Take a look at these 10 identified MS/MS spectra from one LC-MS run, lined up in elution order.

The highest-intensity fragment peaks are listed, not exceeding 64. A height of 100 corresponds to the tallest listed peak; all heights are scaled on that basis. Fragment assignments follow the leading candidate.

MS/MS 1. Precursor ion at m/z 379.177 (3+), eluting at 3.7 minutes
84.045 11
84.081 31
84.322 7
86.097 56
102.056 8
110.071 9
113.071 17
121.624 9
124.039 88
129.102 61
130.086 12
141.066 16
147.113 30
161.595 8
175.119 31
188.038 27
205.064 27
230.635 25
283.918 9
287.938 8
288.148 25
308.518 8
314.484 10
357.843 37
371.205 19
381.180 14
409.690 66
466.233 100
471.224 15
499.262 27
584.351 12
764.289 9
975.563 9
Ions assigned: 175.119 -> y1 | 230.635 -> y3++ | 288.148 -> y4++ | 381.180 -> y6++ | 409.690 -> y7++ | 466.233 -> y8++ | 205.064 -> b2 | 141.066 -> b2-CH4SO | 357.843 -> precursor-CH4SO+++ | 84.045 -> Imm-E-H2O | 86.097 -> Imm-L/I | 102.056 -> Imm-E
Potential peptides:
1. GM(ox)LGGEDRER: confident
Calculated mass: 1134.5088 Da | Matched intensity: 49% | Residues whose order the peaks leave open: G1-M2, G5-E6, R8-E9

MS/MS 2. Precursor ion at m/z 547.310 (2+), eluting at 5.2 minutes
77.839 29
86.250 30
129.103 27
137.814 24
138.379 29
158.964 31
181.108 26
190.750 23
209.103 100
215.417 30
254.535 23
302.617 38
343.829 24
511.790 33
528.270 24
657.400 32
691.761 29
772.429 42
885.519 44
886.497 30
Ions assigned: 657.400 -> y6 | 772.429 -> y7 | 885.519 -> y8 | 511.790 -> y9++ | 209.103 -> b2 | 181.108 -> a2
Potential peptides:
1. AHLDGSKPIR: probable
Calculated mass: 1092.6040 Da | Matched intensity: 41% | Residues whose order the peaks leave open: G5-R10

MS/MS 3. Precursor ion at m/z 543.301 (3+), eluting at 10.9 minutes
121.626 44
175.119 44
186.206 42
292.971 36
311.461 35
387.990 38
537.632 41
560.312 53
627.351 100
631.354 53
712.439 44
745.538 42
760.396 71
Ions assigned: 175.119 -> y1 | 560.312 -> y4 | 631.354 -> y5 | 760.396 -> y6 | 627.351 -> b5 | 537.632 -> precursor-NH3+++
Potential peptides:
1. IRTQQLQEAEKQR: probable
Calculated mass: 1626.8802 Da | Matched intensity: 56% | Residues whose order the peaks leave open: I1-Q5, L6-Q7, E10-Q12

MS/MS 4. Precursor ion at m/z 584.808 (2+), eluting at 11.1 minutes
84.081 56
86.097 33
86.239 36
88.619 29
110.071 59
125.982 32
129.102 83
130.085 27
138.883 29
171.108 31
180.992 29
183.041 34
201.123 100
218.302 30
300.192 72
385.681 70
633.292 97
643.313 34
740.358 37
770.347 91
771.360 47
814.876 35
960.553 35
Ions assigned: 633.292 -> y6 | 770.347 -> y7 | 385.681 -> y7++ | 201.123 -> b2 | 300.192 -> b3 | 86.097 -> Imm-L/I | 110.071 -> Imm-H
Potential peptides:
1. SLVVHAADNSR: probable
Calculated mass: 1167.5996 Da | Matched intensity: 46% | Residues whose order the peaks leave open: S1-L2, A6-R11

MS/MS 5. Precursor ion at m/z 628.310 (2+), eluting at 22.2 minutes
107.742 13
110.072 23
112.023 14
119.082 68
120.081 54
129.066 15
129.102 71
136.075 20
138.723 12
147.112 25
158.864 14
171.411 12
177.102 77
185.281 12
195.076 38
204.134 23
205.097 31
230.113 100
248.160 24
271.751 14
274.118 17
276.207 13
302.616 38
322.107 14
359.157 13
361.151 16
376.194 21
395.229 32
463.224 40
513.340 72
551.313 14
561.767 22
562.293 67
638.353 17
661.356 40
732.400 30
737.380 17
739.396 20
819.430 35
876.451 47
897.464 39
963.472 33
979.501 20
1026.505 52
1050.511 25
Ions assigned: 147.112 -> y1 | 248.160 -> y2 | 395.229 -> y3 | 551.313 -> y5 | 638.353 -> y6 | 739.396 -> y7 | 897.464 -> y9 | 1026.505 -> y10 | 230.113 -> b2 | 359.157 -> b3 | 129.102 -> y1-H2O | 120.081 -> Imm-F
Potential peptides:
1. TQESATSGVFTK: probable
Calculated mass: 1254.6092 Da | Matched intensity: 33% | Residues whose order the peaks leave open: T1-Q2, S4-A5, G8-V9

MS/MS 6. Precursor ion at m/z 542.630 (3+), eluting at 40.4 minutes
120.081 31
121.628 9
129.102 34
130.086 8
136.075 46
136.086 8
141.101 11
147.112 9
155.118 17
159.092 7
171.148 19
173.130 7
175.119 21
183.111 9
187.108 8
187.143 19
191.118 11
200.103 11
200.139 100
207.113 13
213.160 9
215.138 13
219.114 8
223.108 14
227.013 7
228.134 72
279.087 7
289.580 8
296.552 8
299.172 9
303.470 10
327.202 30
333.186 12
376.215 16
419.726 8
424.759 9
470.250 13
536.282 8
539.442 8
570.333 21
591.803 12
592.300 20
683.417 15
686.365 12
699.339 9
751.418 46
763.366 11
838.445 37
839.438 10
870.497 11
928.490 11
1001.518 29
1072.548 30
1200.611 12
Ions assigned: 175.119 -> y1 | 333.186 -> y3 | 470.250 -> y4 | 751.418 -> y7 | 376.215 -> y7++ | 838.445 -> y8 | 419.726 -> y8++ | 1001.518 -> y9 | 1072.548 -> y10 | 1200.611 -> y11 | 228.134 -> b2 | 327.202 -> b3 | 591.803 -> y11-H2O++ | 592.300 -> y11-NH3++ | 200.139 -> a2 | 200.103 -> internal QA | 213.160 -> internal IV | 299.172 -> internal VQA | 136.075 -> Imm-Y
Potential peptides:
1. NIVVQAYSPLAHGTR: confident
Calculated mass: 1624.8685 Da | Matched intensity: 56% | Residues whose order the peaks leave open: N1-I2, P9-A11, G13-T14

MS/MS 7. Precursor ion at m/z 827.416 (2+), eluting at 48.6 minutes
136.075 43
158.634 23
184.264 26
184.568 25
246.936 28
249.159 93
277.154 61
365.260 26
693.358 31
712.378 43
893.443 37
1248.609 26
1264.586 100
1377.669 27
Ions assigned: 693.358 -> y6 | 893.443 -> y8 | 1264.586 -> y12 | 1377.669 -> y13 | 277.154 -> b2 | 249.159 -> a2 | 136.075 -> Imm-Y
Potential peptides:
1. IYIGGEQEAFTAQAR: probable
Calculated mass: 1652.8158 Da | Matched intensity: 67% | Residues whose order the peaks leave open: I1-Y2, G4-Q7, E8-A9, F10-R15

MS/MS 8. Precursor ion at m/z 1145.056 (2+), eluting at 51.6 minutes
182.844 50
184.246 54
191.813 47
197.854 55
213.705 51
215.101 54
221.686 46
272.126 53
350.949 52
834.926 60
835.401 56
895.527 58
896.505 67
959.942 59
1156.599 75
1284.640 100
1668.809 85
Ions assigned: 896.505 -> y8 | 1156.599 -> y10 | 1284.640 -> y12 | 1668.809 -> y16 | 834.926 -> y16++ | 959.942 -> y18++ | 215.101 -> b2 | 272.126 -> b3
Potential peptides:
1. VDGVSYGAQQGAMEGRPIVFAH: probable
Calculated mass: 2288.1008 Da | Matched intensity: 54% | Residues whose order the peaks leave open: V1-D2, S5-Y6, G7-Q10, G11-A12, M13-E14, G15-H22

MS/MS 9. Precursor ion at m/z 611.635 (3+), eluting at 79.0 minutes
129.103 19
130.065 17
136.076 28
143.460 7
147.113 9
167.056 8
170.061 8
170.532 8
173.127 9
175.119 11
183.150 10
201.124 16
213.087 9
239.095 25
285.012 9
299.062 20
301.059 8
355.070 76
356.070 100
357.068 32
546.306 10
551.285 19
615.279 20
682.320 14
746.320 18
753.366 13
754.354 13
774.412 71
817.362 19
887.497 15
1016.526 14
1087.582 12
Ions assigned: 147.113 -> y1 | 615.279 -> y5 | 746.320 -> y6 | 817.362 -> y7 | 546.306 -> b4 | 774.412 -> b6 | 887.497 -> b7 | 1087.582 -> b9 | 129.103 -> y1-H2O | 551.285 -> y5-CH4SO | 682.320 -> y6-CH4SO
Potential peptides:
1. LREFIDLEAMFM(ox)SSK: confident
Calculated mass: 1831.8848 Da | Matched intensity: 34% | Residues whose order the peaks leave open: L1-F4, I5-D6, F11-S14

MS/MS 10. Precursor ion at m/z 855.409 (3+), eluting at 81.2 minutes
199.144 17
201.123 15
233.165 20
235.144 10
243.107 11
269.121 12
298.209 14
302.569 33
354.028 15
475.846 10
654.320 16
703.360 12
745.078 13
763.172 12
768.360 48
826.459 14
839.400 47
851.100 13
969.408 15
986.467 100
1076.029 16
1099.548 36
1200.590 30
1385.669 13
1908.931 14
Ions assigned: 654.320 -> y6 | 768.360 -> y7 | 839.400 -> y8 | 986.467 -> y9 | 1099.548 -> y10 | 1200.590 -> y11 | 1385.669 -> y13 | 233.165 -> a2 | 243.107 -> internal ANG
Potential peptides:
1. FLC(cam)TEGAWITGQTIFANGGYTTR: probable
Calculated mass: 2563.2166 Da | Matched intensity: 58% | Residues whose order the peaks leave open: F1-T10, G11-Q12, G18-R23

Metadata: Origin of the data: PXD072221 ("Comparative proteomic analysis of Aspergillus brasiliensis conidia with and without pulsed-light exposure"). In terms of species, the sample is from Aspergillus brasiliensis CBS 101740. Experimental condition: strain: CBS 101740; material: conidia; treatment: pulsed light; dose: 1.24 J/cm2. Cleavage enzyme: trypsin. Acquisition was done on Q Exactive HF.